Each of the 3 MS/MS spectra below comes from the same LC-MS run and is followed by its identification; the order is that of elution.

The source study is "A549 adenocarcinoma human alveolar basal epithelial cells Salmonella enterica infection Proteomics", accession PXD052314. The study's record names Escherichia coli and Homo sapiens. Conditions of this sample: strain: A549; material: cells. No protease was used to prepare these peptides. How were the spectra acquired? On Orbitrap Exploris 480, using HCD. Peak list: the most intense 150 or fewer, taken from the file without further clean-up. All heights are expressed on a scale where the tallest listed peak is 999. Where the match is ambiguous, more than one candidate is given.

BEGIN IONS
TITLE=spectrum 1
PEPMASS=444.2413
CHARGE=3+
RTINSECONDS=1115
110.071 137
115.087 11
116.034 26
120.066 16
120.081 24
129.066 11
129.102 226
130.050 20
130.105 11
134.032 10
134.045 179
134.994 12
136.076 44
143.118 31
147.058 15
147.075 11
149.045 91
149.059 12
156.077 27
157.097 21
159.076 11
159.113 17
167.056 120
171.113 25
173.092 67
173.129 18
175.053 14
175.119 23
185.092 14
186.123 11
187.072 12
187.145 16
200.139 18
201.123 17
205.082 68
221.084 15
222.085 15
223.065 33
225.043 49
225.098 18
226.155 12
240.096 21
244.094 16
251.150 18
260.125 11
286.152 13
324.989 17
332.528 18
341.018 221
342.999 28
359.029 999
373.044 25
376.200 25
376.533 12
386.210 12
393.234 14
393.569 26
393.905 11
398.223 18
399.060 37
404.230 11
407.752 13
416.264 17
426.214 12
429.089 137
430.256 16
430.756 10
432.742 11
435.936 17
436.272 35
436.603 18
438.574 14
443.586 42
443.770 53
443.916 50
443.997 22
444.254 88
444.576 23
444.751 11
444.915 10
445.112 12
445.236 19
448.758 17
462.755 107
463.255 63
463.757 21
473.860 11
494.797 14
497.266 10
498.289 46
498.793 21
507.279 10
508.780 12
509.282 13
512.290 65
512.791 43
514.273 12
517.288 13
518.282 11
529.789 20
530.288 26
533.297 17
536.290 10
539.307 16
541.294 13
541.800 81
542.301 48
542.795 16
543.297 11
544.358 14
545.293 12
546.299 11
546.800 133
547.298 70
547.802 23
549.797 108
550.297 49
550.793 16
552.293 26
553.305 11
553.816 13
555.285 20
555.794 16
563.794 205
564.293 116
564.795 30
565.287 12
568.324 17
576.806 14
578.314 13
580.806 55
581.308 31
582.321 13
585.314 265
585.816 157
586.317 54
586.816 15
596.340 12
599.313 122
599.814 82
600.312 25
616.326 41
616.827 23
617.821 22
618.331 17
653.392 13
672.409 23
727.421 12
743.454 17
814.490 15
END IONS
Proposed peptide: VAGSSDAAQKAVRA - highly likely, 90%
Elemental formula: C54H95N19O20; Mass error: +1.5 ppm; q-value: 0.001; Protein match: Putative hydrolase DDAH2 (DDAH2, O95865); Residues: 185-198; Neutral mass: 1329.702 Da
Matched peaks: a_2+ at 143.118, b_2+ at 171.113, a_3+ at 200.139, y_8++ at 407.752, y_4+ at 416.264, y_10++ at 508.780, y_10++ isotope at 509.282, y_5+ at 544.358, y_11++ at 552.293, y_12++ at 580.806, y_12++ isotope at 581.308, y_13++ at 616.326, y_13++ isotope at 616.827, y_6+ at 672.409, y_7+ at 743.454, y_8+ at 814.490

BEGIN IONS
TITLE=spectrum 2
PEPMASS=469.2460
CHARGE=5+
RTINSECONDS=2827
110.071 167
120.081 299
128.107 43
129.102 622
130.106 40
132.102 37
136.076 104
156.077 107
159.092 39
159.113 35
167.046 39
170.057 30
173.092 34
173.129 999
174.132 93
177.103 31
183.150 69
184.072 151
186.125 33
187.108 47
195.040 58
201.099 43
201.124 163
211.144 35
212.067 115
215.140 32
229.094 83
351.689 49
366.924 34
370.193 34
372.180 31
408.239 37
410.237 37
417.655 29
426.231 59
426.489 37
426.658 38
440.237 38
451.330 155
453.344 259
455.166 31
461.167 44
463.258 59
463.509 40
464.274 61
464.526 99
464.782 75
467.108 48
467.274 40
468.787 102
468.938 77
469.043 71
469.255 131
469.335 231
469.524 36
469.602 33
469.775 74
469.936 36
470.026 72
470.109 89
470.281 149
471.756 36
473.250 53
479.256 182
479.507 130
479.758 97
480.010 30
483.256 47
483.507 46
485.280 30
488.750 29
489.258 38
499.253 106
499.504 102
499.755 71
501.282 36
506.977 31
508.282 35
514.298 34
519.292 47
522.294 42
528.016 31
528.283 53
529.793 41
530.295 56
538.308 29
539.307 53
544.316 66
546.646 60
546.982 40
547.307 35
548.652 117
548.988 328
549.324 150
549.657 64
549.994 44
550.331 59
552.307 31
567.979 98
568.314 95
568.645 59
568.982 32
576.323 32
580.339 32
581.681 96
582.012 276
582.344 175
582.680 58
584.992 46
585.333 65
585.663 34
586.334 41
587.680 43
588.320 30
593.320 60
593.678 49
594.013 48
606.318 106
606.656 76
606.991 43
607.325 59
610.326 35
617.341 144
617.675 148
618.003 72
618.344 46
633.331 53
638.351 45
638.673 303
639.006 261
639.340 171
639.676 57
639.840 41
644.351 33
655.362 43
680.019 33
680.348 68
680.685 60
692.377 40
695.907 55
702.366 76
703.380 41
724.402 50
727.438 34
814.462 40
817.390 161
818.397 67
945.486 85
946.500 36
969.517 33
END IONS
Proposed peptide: SINNPDM[Oxidation]RVQILKDYVRQH - almost certain, 99%
Elemental formula: C100H164N32O31S; Mass error: -1.1 ppm; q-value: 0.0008; Protein match: ATP-citrate synthase (ACLY, P53396); Residues: 979-997; Neutral mass: 2341.194 Da
Matched peaks: immonium H at 110.071, immonium Y at 136.076, y_1+ at 156.077, a_2+ at 173.129, a_2+ isotope at 174.132, b_2+ at 201.124, y_5++ at 351.689, y_3+ at 440.237, y_7++ at 473.250, y_8++ at 529.793, y_4+ at 539.307, y_13+++ at 567.979, y_13+++ isotope at 568.314, y_13+++ 2nd isotope at 568.645, y_13+++ 3rd isotope at 568.982, y_14+++ at 606.318, y_14+++ isotope at 606.656, y_14+++ 2nd isotope at 606.991, y_14+++ 3rd isotope at 607.325, y_15+++ at 638.673, y_15+++ isotope at 639.006, y_15+++ 2nd isotope at 639.340, y_15+++ 3rd isotope at 639.676, y_5+ at 702.366, y_6+ at 817.390, y_6+ isotope at 818.397, y_7+ at 945.486

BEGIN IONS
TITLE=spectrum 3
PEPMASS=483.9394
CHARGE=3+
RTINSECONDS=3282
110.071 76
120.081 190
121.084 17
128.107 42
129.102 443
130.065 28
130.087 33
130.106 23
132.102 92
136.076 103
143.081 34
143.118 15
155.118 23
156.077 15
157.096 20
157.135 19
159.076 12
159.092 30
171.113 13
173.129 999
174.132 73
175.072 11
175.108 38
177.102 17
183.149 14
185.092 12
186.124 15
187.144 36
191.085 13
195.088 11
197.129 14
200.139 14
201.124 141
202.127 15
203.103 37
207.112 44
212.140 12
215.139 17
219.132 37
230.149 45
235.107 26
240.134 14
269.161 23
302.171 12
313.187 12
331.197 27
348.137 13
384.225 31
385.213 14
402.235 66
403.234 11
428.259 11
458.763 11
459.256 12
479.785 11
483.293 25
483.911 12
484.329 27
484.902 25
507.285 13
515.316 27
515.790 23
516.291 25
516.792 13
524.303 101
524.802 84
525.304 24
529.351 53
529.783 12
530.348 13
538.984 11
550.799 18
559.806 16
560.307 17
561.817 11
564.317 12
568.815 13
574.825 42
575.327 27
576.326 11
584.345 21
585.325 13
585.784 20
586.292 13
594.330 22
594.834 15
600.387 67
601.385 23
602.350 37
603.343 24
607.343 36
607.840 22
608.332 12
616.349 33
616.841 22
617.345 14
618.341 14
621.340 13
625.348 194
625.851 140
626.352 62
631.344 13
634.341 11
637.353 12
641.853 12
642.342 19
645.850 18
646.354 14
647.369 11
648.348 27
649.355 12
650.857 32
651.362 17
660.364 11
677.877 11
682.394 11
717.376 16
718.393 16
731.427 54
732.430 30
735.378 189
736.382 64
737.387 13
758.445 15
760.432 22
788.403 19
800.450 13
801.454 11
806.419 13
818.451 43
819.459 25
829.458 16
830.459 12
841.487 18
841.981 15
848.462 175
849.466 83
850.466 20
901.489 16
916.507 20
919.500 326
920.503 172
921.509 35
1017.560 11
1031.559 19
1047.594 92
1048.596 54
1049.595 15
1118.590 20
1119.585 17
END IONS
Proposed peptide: SITTKAISRWSSL - almost certain, 99%
Elemental formula: C64H108N18O20; Mass error: -1.6 ppm; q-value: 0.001; Protein match: T-complex protein 1 subunit gamma (CCT3, P49368); Residues: 159-171; Neutral mass: 1448.796 Da
Matched peaks: y_1+ at 132.102, immonium W at 159.092, a_2+ at 173.129, a_2+ isotope at 174.132, internal SS at 175.072, internal TT-CO at 175.108, internal TT-H2O at 185.092, internal IT-CO at 187.144, internal IT-H2O at 197.129, internal KA at 200.139, b_2+ at 201.124, b_2+ isotope at 202.127, internal TT at 203.103, internal TK-H2O at 212.140, internal IT at 215.139, y_2+ at 219.132, internal TK at 230.149, b_3+ at 302.171, internal TTK-H2O at 313.187, internal TTK at 331.197, internal TTKA at 402.235, internal AISR at 428.259, b_9++ at 479.785, y_9-NH3++ at 515.790, y_9-NH3++ isotope at 516.291, y_9-NH3++ 2nd isotope at 516.792, y_9++ at 524.303, y_9++ isotope at 524.802, y_9++ 2nd isotope at 525.304, b_10-NH3++ at 564.317, y_10++ at 574.825, y_10++ isotope at 575.327, b_6-H2O+ at 584.345, b_6-NH3+ at 585.325, b_6+ at 602.350, b_11-H2O++ at 607.343, b_11-H2O++ isotope at 607.840, b_11++ at 616.349, y_11-NH3++ at 616.841, y_11-NH3++ isotope at 617.345, y_11++ at 625.348, y_11++ isotope at 625.851, y_11++ 2nd isotope at 626.352, y_5+ at 648.348, y_5+ isotope at 649.355, b_12-H2O++ at 650.857, b_12-H2O++ isotope at 651.362, y_6+ at 735.378, y_6+ isotope at 736.382, y_6+ 2nd isotope at 737.387, y_7+ at 848.462, y_7+ isotope at 849.466, y_7+ 2nd isotope at 850.466, y_8-H2O+ at 901.489, y_8+ at 919.500, y_8+ isotope at 920.503, y_8+ 2nd isotope at 921.509, y_9+ at 1047.594, y_9+ isotope at 1048.596, y_9+ 2nd isotope at 1049.595